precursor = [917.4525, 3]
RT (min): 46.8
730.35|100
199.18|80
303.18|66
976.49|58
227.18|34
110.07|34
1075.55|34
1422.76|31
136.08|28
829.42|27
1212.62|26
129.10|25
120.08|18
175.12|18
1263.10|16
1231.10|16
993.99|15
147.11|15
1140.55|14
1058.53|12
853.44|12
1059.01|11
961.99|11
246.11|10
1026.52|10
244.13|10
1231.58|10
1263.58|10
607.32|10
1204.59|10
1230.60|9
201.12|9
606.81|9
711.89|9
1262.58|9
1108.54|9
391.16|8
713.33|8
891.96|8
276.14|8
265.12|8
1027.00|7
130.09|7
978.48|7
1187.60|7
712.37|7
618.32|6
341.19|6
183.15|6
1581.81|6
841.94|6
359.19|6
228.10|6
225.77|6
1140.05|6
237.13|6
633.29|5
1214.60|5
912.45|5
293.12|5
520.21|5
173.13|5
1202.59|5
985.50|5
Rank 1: ILSGTYEGM[Oxidation]TTGTPIHVFVPNTDQR
Estimated probability: 99%
Alternative assignments: -
Modifications: oxidation on M9 | Formula: C120H188N32O40S | Theoretical neutral mass: 2749.3381 Da | Error: -0.9 ppm | Share of listed intensity explained: 73% | Cleavages seen: 13 of 24 | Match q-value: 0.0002 | Order taken from the database: S3-T5, Y6-E7, G8-M9, T10-T13, P14-I15, N21-D23
Assigned peaks:
730.35|100 = y6
199.18|80 = a2
303.18|66 = y2
976.49|58 = y8
227.18|34 = b2
110.07|34 = imm. H
1075.55|34 = y9
1422.76|31 = y12
136.08|28 = imm. Y
829.42|27 = y7
1212.62|26 = y10
129.10|25 = none
120.08|18 = imm. F
175.12|18 = y1
1263.10|16 = none
1231.10|16 = y23-CH4SO++ M+1
993.99|15 = y18++
147.11|15 = none
1140.55|14 = y20++ M+1
1058.53|12 = y9-NH3
853.44|12 = none
1059.01|11 = none
961.99|11 = none
246.11|10 = int. SGT
1026.52|10 = none
244.13|10 = none
1231.58|10 = none
1263.58|10 = none
607.32|10 = y10++ M+1
1204.59|10 = none
1230.60|9 = y23-CH4SO++
201.12|9 = int. LS
606.81|9 = y10++
711.89|9 = y12++
1262.58|9 = y23++
1108.54|9 = none
391.16|8 = none
713.33|8 = y6-NH3
891.96|8 = y16++
276.14|8 = none
265.12|8 = int. TY
1027.00|7 = none
130.09|7 = none
978.48|7 = none
1187.60|7 = none
712.37|7 = none
618.32|6 = none
341.19|6 = none
183.15|6 = none
1581.81|6 = none
841.94|6 = none
359.19|6 = int. LSGT
228.10|6 = int. SGT-H2O
225.77|6 = none
1140.05|6 = y20++
237.13|6 = none
633.29|5 = y5
1214.60|5 = none
912.45|5 = none
293.12|5 = int. YE
520.21|5 = none
173.13|5 = int. LS-CO
1202.59|5 = none
985.50|5 = none

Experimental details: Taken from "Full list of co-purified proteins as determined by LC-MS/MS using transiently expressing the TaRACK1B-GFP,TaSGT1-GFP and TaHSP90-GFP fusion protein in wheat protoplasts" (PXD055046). Organism of origin: Triticum aestivum. Conditions of this sample: material: protoplasts; genotype: transient expression of TaSGT1-GFP; treatment: bait TaSGT1-GFP; time: 16 h after transfection; extract: immunoprecipitation eluate. The protein sample was treated with trypsin for digestion. Fragment ions were generated by HCD.